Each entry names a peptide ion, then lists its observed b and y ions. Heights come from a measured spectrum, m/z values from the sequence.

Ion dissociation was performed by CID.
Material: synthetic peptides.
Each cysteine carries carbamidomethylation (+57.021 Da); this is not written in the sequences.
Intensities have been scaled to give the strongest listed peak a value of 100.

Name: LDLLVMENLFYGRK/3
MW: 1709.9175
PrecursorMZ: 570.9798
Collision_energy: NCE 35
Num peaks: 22
229.118 16 b2
262.153 2 y4^2+
342.202 18 b3
360.235 2 y3
449.251 10 y7^2+
455.286 12 b4
513.772 12 y8^2+
523.299 3 y4
554.355 20 b5
579.292 12 y9^2+
628.826 100 y10^2+
670.367 3 y5
685.395 76 b6
741.911 90 y12^2+
782.913 2 b13^2+
783.451 2 y6
799.424 22 y13^2+
814.438 9 b7
897.494 7 y7
928.481 5 b8
1026.537 2 y8
1157.577 1 y9

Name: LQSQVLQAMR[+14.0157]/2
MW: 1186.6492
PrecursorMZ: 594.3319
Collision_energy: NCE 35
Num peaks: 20
189.135 9 y1
242.150 22 b2
316.681 1 y5^2+
320.175 8 y2
329.182 5 b3
391.212 20 y3
430.245 1 y7^2+
457.241 7 b4
473.761 9 y8^2+
519.271 25 y4
537.790 13 y9^2+
556.309 22 b5
632.355 46 y5
669.393 10 b6
731.423 19 y6
797.452 9 b7
859.482 13 y7
868.489 6 b8
946.514 100 y8
999.529 10 b9

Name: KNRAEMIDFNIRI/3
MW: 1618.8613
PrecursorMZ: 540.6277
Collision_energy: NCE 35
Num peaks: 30
201.147 2 y3^2+
235.645 7 b4^2+
288.203 8 y2
300.167 7 b5^2+
331.703 5 y5^2+
365.687 18 b6^2+
389.216 3 y6^2+
401.287 18 y3
422.229 66 b7^2+
445.758 4 y7^2+
470.283 3 b4
479.742 84 b8^2+
511.279 4 y8^2+
515.330 45 y4
553.277 10 b9^2+
575.800 1 y9^2+
599.326 12 b5
610.298 9 b10^2+
611.318 5 y10^2+
662.398 75 y5
666.840 6 b11^2+
689.369 9 y11^2+
730.366 15 b6
744.891 10 b12^2+
746.390 78 y12^2+
777.425 100 y6
843.451 7 b7
890.509 14 y7
958.477 4 b8
1021.550 4 y8

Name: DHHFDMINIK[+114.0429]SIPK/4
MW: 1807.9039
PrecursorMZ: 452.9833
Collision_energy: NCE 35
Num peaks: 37
147.113 5 y1
195.580 1 b3^2+
222.644 2 y4^2+
244.166 62 y2
253.093 4 b2
269.114 2 b4^2+
326.627 9 b5^2+
343.713 13 y5^2+
357.250 8 y3
375.171 4 b9^3+
386.562 1 y9^3+
390.152 5 b3
392.148 9 b6^2+
400.255 15 y6^2+
424.904 98 y10^3+
444.282 100 y4
473.927 9 y11^3+
484.894 5 b11^3+
505.711 90 b8^2+
513.819 24 y8^2+
519.613 2 y12^3+
522.589 18 b12^3+
537.220 1 b4
554.940 6 b13^3+
562.253 43 b9^2+
565.300 17 y13^3+
579.339 6 y9^2+
636.853 3 y10^2+
652.247 6 b5
683.322 11 b10^2+
686.420 11 y5
710.387 1 y11^2+
726.838 8 b11^2+
783.288 12 b6
896.372 6 b7
1010.415 5 b8
1123.499 2 b9

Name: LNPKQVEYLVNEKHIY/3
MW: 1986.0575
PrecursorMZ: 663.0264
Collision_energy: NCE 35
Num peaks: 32
228.134 5 b2
295.165 4 y2
402.206 2 y6^2+
432.224 3 y3
451.740 1 y7^2+
453.282 2 b4
486.761 4 b8^2+
508.282 2 y8^2+
543.303 5 b9^2+
560.319 6 y4
581.341 5 b5
589.814 7 y9^2+
654.335 7 y10^2+
680.409 2 b6
689.362 3 y5
703.869 2 y11^2+
714.380 4 b12^2+
767.899 10 y12^2+
778.428 1 b13^2+
803.405 13 y6
809.452 4 b7
831.946 2 y13^2+
846.957 19 b14^2+
880.473 100 y14^2+
902.473 10 y7
903.499 12 b15^2+
937.494 2 y15^2+
972.515 5 b8
1015.557 2 y8
1085.599 4 b9
1178.620 1 y9
1184.667 2 b10

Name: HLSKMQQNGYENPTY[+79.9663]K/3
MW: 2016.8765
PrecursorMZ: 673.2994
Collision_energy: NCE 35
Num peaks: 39
233.642 3 b4^2+
251.150 52 b2
294.625 4 y4^2+
338.182 4 b3
363.192 4 b6^2+
390.142 31 y2
427.221 9 b7^2+
466.277 5 b4
484.243 11 b8^2+
491.190 12 y3
497.700 4 y7^2+
512.753 6 b9^2+
526.210 6 y8^2+
583.232 2 y9^2+
588.243 100 y4
594.285 13 b10^2+
597.318 6 b5
647.261 26 y10^2+
658.806 33 b11^2+
702.286 53 y5
711.290 1 y11^2+
715.828 55 b12^2+
725.376 10 b6
764.354 4 b13^2+
776.811 4 y12^2+
814.878 22 b14^2+
831.328 17 y6
840.858 3 y13^2+
853.435 8 b7
884.374 82 y14^2+
936.393 5 b15^2+
940.916 56 y15^2+
967.478 2 b8
994.392 19 y7
1024.499 1 b9
1051.413 27 y8
1165.456 16 y9
1187.563 1 b10
1552.614 1 y12

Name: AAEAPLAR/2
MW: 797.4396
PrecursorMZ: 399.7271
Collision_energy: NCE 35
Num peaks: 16
143.081 30 b2
175.119 16 y1
228.650 18 y4^2+
246.156 7 y2
272.124 22 b3
328.690 21 y6^2+
343.161 53 b4
359.240 6 y3
364.208 13 y7^2+
440.214 3 b5
456.293 100 y4
527.330 46 y5
553.298 2 b6
624.335 5 b7
656.373 55 y6
727.410 1 y7

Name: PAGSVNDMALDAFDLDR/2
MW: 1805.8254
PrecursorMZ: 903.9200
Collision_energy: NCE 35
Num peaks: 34
290.146 4 y2
313.151 6 b4
403.230 20 y3
412.219 7 b5
482.740 1 y8^2+
518.257 21 y4
526.262 11 b6
641.289 33 b7
665.325 29 y5
698.314 3 y12^2+
736.362 87 y6
747.848 6 y13^2+
772.329 15 b8
791.364 4 y14^2+
819.875 6 y15^2+
843.367 17 b9
851.389 82 y7
855.394 8 y16^2+
956.451 12 b10
964.473 82 y8
1035.510 100 y9
1071.478 44 b11
1142.515 8 b12
1166.551 83 y10
1281.578 37 y11
1289.583 6 b13
1395.621 72 y12
1404.610 16 b14
1494.689 14 y13
1517.694 5 b15
1581.721 7 y14
1632.721 13 b16
1638.743 14 y15
1709.780 3 y16

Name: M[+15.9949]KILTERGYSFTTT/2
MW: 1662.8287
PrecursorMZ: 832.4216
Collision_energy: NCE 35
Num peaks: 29
276.138 8 b2
322.161 1 y3
389.222 16 b3
469.229 2 y4
502.306 9 b4
554.795 2 b9^2+
556.261 6 y5
598.311 3 b10^2+
603.353 5 b5
638.314 2 y11^2+
671.845 35 b11^2+
694.856 2 y12^2+
719.325 5 y6
722.369 82 b12^2+
732.396 17 b6
758.904 12 y13^2+
772.893 100 b13^2+
776.346 2 y7
888.497 8 b7
932.447 10 y8
945.519 3 b8
1061.490 12 y9
1108.582 33 b9
1162.537 27 y10
1195.614 14 b10
1275.622 47 y11
1342.682 15 b11
1388.706 25 y12
1443.730 3 b12

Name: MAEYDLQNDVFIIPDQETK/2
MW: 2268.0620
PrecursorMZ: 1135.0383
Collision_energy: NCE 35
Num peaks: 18
505.262 5 y4
620.289 2 y5
717.341 100 y6
830.425 42 y7
851.360 1 b7
943.509 11 y8
965.403 1 b8
969.478 1 y16^2+
1080.430 3 b9
1090.578 17 y9
1179.499 8 b10
1189.646 2 y10
1304.673 2 y11
1326.567 7 b11
1418.716 5 y12
1439.651 22 b12
1552.735 49 b13
1659.859 1 y14

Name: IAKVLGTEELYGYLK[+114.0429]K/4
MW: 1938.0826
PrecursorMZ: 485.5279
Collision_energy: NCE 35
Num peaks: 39
147.113 1 y1
157.115 2 b3^2+
185.128 5 b2
251.671 4 y3^2+
313.223 2 b3
333.203 19 y4^2+
342.226 3 b7^2+
361.713 26 y5^2+
389.251 29 y2
406.747 10 b8^2+
412.292 3 b4
419.556 4 y9^3+
443.245 26 y6^2+
453.238 10 y10^3+
471.269 44 b9^2+
499.787 10 y7^2+
502.335 41 y3
509.940 3 y12^3+
525.376 6 b5
527.811 23 b10^2+
564.308 14 y8^2+
582.397 4 b6
585.661 19 y14^3+
598.333 2 b15^3+
609.342 100 b11^2+
628.830 25 y9^2+
637.853 10 b12^2+
665.398 15 y4
679.354 2 y10^2+
683.445 4 b7
707.864 4 y11^2+
719.385 7 b13^2+
722.420 31 y5
775.927 1 b14^2+
812.488 2 b8
813.940 2 y13^2+
885.483 4 y6
941.530 6 b9
1054.614 1 b10

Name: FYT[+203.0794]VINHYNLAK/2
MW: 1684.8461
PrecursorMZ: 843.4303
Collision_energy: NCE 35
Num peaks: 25
311.139 13 b2
331.234 9 y3
430.225 1 y7^2+
445.277 19 y4
486.767 3 y8^2+
536.301 16 y9^2+
608.340 41 y5
615.266 4 b3
621.295 1 b8^2+
678.317 2 b9^2+
688.364 8 y10^2+
714.334 5 b4
734.859 6 b10^2+
745.399 42 y6
770.378 5 b11^2+
827.419 4 b5
859.442 100 y7
972.526 92 y8
1071.595 44 y9
1078.520 7 b7
1241.584 5 b8
1355.627 9 b9
1375.722 4 y10
1468.711 11 b10
1539.748 11 b11

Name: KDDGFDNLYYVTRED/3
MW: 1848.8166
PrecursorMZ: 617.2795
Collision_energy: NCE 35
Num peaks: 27
263.087 9 y2
310.156 5 y5^2+
339.640 2 b6^2+
391.688 16 y6^2+
419.188 18 y3
453.204 11 b8^2+
473.219 18 y7^2+
520.236 49 y4
529.761 5 y8^2+
534.735 39 b9^2+
563.246 5 b5
644.296 4 y10^2+
665.801 40 b11^2+
678.273 2 b6
716.325 28 b12^2+
717.830 5 y11^2+
746.341 4 y12^2+
782.368 51 y6
792.316 21 b7
794.376 100 b13^2+
803.855 5 y13^2+
858.897 70 b14^2+
861.368 7 y14^2+
905.400 16 b8
945.431 12 y7
1068.463 12 b9
1231.527 4 b10